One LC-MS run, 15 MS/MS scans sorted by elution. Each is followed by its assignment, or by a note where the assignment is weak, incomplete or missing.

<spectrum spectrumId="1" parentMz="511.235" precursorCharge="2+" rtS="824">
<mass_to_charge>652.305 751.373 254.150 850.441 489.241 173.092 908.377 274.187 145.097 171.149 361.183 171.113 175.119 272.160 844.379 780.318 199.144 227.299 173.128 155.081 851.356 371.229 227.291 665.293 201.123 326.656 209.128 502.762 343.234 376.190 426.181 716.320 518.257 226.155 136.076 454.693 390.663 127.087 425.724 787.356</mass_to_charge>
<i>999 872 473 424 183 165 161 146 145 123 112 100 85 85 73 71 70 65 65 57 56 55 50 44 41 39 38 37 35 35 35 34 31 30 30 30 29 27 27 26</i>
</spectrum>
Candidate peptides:
1) QVETEEMR (confidence 90%)
Elemental formula: C40H68N12O17S
Matched peaks: y(1) at 175.119; y(5) at 665.293; b(6) at 716.320
Likely also present: ATVVYQGER/2 at m/z 511.77, with b(2) at 173.092; b(3) at 272.160; y(3) at 361.183; b(4) at 371.229; y(4) at 489.241; y(5) at 652.305; y(6) at 751.373; y(7) at 850.441

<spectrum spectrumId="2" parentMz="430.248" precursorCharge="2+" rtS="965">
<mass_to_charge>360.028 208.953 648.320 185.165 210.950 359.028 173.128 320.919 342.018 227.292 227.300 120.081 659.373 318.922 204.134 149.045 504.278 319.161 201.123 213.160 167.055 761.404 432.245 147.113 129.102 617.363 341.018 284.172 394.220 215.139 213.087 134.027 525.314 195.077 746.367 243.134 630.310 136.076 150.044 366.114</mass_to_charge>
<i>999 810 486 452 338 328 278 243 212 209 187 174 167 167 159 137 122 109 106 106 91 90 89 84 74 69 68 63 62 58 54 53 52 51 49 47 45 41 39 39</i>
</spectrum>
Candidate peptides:
1) ELIGATAGK (confidence 90%)
Elemental formula: C37H66N10O13
Matched peaks: y(2) at 204.134; y(6) at 504.278; y(1) at 147.113; y(1)-H2O at 129.102; y(7) at 617.363; a(2) at 215.139; b(2) at 243.134

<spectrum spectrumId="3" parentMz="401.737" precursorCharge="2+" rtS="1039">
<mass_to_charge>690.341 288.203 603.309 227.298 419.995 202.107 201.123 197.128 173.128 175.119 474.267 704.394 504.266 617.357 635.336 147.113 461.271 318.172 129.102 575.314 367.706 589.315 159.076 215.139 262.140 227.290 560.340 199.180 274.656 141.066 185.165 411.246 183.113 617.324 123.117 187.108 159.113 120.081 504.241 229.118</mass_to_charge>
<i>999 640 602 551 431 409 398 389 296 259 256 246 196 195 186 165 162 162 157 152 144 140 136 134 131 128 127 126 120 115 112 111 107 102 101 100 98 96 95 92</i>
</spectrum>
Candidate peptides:
1) KVALEDK (confidence 90%)
Elemental formula: C35H63N9O12
Matched peaks: y(4) at 504.266; y(1) at 147.113; y(1)-H2O at 129.102; y(5) at 575.314; y(2) at 262.140

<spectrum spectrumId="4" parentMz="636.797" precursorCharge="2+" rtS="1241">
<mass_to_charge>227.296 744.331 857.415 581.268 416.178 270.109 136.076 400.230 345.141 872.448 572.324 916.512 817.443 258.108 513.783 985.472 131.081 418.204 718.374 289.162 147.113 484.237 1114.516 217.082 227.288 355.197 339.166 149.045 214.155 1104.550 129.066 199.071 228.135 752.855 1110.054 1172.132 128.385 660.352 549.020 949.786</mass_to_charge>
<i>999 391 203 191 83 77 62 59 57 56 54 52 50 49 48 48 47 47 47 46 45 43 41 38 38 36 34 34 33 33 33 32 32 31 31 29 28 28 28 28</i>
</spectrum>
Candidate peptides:
1) ASEQIYYENR (confidence 99%)
Elemental formula: C55H81N15O20
Matched peaks: y(5) at 744.331; y(6) at 857.415; y(4) at 581.268; b(4) at 416.178; b(3)-H2O at 270.109; imm(Y) at 136.076; int. SEQ at 345.141; y(7) at 985.472; a(2) at 131.081; y(3) at 418.204; y(2) at 289.162; y(7)-H2O²⁺ at 484.237; y(8) at 1114.516

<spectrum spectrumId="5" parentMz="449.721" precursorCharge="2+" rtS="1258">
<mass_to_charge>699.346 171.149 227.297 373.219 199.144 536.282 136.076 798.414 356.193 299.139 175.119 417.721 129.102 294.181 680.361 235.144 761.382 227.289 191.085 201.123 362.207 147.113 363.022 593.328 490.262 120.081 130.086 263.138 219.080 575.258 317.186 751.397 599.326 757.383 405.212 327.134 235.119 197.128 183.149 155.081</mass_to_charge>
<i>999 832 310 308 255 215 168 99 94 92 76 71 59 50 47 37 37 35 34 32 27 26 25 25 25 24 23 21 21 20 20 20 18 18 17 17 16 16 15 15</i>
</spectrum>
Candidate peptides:
1) M[+15.9949]ASGLEFK (confidence 90%)
Elemental formula: C39H63N9O13S
Matched peaks: precursor-CH4SO²⁺ at 417.721; y(1)-H2O at 129.102; y(2) at 294.181; y(6) at 680.361; a(2) at 191.085; y(1) at 147.113; y(5) at 593.328; imm(F) at 120.081; y(1)-NH3 at 130.086; b(2) at 219.080; y(7) at 751.397; y(3)-H2O at 405.212; b(2)-CH4SO at 155.081

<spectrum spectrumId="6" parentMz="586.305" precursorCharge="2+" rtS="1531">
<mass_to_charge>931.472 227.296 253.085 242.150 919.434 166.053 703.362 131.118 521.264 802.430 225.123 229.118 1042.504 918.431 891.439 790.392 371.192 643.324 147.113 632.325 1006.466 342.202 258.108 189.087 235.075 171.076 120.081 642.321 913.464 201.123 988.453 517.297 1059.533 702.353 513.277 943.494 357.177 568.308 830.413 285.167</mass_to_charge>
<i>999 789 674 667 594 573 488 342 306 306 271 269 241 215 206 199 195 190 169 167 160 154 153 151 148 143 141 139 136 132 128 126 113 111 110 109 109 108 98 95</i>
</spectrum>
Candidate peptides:
1) EVLQDM[+15.9949]VPPK (confidence 90%)
Elemental formula: C51H86N12O17S
Matched peaks: b(2) at 229.118; y(1) at 147.113; b(3) at 342.202; a(2) at 201.123; y(6) at 702.353; y(8) at 943.494; y(7) at 830.413

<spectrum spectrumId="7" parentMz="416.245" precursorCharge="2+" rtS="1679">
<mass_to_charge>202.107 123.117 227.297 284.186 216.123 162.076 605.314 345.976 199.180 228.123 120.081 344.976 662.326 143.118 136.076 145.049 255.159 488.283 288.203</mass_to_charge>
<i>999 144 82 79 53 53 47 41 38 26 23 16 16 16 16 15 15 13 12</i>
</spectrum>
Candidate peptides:
1) LLTLEDK (confidence 60%)
2) anything else (confidence 40%)
Matched peaks: y(5) at 605.314; a(2) at 199.180

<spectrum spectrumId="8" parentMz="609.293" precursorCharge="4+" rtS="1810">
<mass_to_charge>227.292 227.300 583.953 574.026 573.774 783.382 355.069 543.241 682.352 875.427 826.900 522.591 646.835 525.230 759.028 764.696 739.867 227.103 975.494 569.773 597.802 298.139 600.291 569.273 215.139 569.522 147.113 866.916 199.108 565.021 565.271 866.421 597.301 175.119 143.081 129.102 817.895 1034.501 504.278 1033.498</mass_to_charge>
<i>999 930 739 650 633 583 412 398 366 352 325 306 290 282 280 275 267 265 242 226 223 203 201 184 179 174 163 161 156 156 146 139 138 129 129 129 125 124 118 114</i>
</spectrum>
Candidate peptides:
1) AAPEASGTPSSDAVSRLEEEM[+15.9949]RK (confidence 90%)
Elemental formula: C98H164N30O40S
Matched peaks: y(15)³⁺ at 583.953; y(21)⁴⁺ M+1 at 574.026; y(21)⁴⁺ at 573.774; y(13)²⁺ at 783.382; int. PEASGT at 543.241; y(11)²⁺ at 682.352; y(15)²⁺ at 875.427; y(14)²⁺ at 826.900; y(13)³⁺ at 522.591; y(10)²⁺ at 646.835; y(21)³⁺ at 764.696; y(12)²⁺ at 739.867; int. APE at 298.139; y(1) at 147.113; y(15)-NH3²⁺ at 866.916; y(15)-H2O²⁺ at 866.421; y(9)²⁺ at 597.301; b(2) at 143.081; y(1)-H2O at 129.102; y(14)-H2O²⁺ at 817.895; y(19)²⁺ at 1033.498

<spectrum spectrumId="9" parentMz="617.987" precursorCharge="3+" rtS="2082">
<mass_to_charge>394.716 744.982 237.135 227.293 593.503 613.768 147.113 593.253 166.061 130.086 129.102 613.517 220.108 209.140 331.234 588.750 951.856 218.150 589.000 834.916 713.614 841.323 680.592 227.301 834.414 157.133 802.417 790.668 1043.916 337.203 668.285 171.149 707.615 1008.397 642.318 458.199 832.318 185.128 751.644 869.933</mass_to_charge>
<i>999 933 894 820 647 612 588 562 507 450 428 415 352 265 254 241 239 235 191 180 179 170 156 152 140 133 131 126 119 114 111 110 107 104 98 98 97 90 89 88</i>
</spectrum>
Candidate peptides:
1) LANVM[+15.9949]M[+15.9949]GPYRQDLLAK (confidence 90%)
Elemental formula: C80H134N22O24S2
Matched peaks: y(1) at 147.113; y(1)-NH3 at 130.086; y(1)-H2O at 129.102; y(3) at 331.234; y(2) at 218.150; y(14)²⁺ M+1 at 834.916; y(14)²⁺ at 834.414; a(2) at 157.133; y(14)-CH4SO²⁺ at 802.417; b(2) at 185.128; y(15)²⁺ at 869.933

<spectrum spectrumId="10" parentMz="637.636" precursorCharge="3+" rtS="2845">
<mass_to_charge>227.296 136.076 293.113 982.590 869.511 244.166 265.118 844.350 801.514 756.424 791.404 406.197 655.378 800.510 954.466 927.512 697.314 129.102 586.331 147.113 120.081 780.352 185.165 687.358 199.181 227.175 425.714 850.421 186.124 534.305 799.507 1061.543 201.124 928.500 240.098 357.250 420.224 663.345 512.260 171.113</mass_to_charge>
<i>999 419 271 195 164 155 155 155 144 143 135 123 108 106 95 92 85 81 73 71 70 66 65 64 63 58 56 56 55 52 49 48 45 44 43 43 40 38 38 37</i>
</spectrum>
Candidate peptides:
1) HPVSLEQYLM[+15.9949]EGSYNK (confidence 90%)
Elemental formula: C84H127N21O28S
Matched peaks: imm(Y) at 136.076; y(7) at 844.350; b(7) at 791.404; b(8) at 954.466; y(6) at 697.314; y(1)-H2O at 129.102; y(1) at 147.113; y(13)-H2O²⁺ at 780.352; b(5) at 534.305; b(6) at 663.345

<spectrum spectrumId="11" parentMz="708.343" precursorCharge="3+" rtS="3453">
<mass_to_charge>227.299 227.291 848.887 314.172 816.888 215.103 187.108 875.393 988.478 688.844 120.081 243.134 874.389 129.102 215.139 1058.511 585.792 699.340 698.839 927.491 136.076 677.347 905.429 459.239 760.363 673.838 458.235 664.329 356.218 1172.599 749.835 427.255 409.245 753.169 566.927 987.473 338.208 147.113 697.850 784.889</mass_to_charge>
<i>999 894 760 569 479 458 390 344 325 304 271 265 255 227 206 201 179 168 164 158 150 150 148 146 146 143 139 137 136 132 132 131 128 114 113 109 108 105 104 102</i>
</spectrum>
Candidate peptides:
1) DVVLPTYDITHSM[+15.9949]LEAM[+15.9949]R (confidence 60%)
2) anything else (confidence 40%)
Matched peaks: y(14)²⁺ at 848.887; b(3) at 314.172; y(14)-CH4SO²⁺ at 816.888; b(2) at 215.103; a(2) at 187.108; imm(Y) at 136.076; y(15)²⁺ at 905.429; y(12)²⁺ at 749.835; b(4) at 427.255; b(4)-H2O at 409.245
Likely also present: ELLALDSVDPEGR/2 at m/z 707.37, with b(2) at 243.134; b(3) at 356.218; y(4) at 458.235; y(8) at 874.389; y(9) at 987.473; y(10) at 1058.511

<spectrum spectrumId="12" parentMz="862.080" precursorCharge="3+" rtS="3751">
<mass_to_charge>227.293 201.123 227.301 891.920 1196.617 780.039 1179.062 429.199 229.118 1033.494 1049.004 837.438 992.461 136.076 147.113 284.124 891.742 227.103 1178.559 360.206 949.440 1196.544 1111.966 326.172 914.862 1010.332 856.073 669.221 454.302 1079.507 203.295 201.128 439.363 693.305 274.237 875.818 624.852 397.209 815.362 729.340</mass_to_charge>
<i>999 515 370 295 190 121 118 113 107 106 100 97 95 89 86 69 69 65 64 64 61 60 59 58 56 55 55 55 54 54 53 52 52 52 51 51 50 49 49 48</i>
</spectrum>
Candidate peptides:
1) DITGTLSNPEVFNYGVETHEAYK (confidence 90%)
Elemental formula: C115H170N28O40
Matched peaks: a(2) at 201.123; y(15)²⁺ at 891.920; y(21)²⁺ M+1 at 1179.062; b(2) at 229.118; y(9) at 1033.494; y(18)²⁺ at 1049.004; y(17)²⁺ at 992.461; imm(Y) at 136.076; y(1) at 147.113; y(21)²⁺ at 1178.559; int. PEV at 326.172; precursor-H2O³⁺ at 856.073; y(12)²⁺ at 729.340

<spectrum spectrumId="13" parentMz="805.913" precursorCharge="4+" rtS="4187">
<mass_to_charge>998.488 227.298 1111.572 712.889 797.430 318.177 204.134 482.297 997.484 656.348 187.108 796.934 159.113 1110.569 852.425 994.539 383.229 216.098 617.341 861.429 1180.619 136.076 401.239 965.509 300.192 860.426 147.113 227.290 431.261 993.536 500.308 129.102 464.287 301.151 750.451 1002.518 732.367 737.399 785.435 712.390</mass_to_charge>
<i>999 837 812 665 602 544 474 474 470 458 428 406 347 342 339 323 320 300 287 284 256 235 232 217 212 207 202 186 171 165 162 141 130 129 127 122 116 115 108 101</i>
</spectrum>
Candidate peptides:
1) SQSSNDTFPTAM[+15.9949]HIAAAIEVHEVLLPGLQK (confidence 60%)
2) anything else (confidence 40%)
Matched peaks: b(2) at 216.098; y(1) at 147.113; y(1)-H2O at 129.102; y(28)³⁺ at 1002.518; y(22)³⁺ at 785.435

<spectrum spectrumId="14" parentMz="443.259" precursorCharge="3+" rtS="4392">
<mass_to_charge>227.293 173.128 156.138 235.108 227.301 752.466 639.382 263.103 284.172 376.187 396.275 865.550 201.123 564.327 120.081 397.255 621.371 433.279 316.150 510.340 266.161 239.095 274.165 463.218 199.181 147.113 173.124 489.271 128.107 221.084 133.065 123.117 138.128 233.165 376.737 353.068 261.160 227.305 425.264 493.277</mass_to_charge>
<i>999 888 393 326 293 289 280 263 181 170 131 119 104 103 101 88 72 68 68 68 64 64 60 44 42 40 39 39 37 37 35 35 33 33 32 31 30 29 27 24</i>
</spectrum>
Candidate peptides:
1) SLDFLIELLHK (confidence 99%)
Elemental formula: C63H102N14O17
Matched peaks: a(2) at 173.128; int. DF-CO at 235.108; y(6) at 752.466; y(5) at 639.382; int. DF at 263.103; y(2) at 284.172; int. LDF at 376.187; y(7) at 865.550; b(2) at 201.123; y(9)²⁺ at 564.327; imm(F) at 120.081; y(3) at 397.255; y(5)-H2O at 621.371; y(7)²⁺ at 433.279; b(3) at 316.150; y(4) at 510.340; y(2)-H2O at 266.161; b(4) at 463.218; y(1) at 147.113; int. LDFL at 489.271; int. FL-CO at 233.165; y(6)²⁺ at 376.737; int. FL at 261.160; int. ELLH at 493.277

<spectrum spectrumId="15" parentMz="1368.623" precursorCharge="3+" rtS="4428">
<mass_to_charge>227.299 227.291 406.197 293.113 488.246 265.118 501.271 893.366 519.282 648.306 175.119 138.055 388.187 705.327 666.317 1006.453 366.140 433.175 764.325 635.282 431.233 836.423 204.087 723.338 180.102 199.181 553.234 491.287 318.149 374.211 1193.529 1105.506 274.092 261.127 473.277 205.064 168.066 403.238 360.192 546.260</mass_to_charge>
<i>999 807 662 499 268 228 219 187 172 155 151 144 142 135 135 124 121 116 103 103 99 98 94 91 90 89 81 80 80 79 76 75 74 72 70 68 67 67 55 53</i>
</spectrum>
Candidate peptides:
1) EYLIM[+15.9949]GLDGATYDLEGHPQYLLDSNSWIEEM[+15.9949]PSER (confidence 90%)
Elemental formula: C180H267N43O63S2
Matched peaks: b(3) at 406.197; b(2) at 293.113; y(4) at 488.246; a(2) at 265.118; b(4)-H2O at 501.271; y(7) at 893.366; b(4) at 519.282; b(5)-H2O at 648.306; y(1) at 175.119; b(3)-H2O at 388.187; b(6)-H2O at 705.327; b(5) at 666.317; y(8) at 1006.453; int. M[+15.9949]GLD at 433.175; y(6) at 764.325; y(5) at 635.282; int. LIM[+15.9949]G at 431.233; b(7) at 836.423; b(6) at 723.338; a(4) at 491.287; y(5)²⁺ at 318.149; int. LIM[+15.9949] at 374.211; y(18)²⁺ at 1105.506; int. IM[+15.9949] at 261.127; int. M[+15.9949]G at 205.064

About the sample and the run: The biological material was derived from Homo sapiens. The peptides come from proteins digested with trypsin. Tandem mass spectra were obtained on Orbitrap Exploris 480 by means of HCD fragmentation.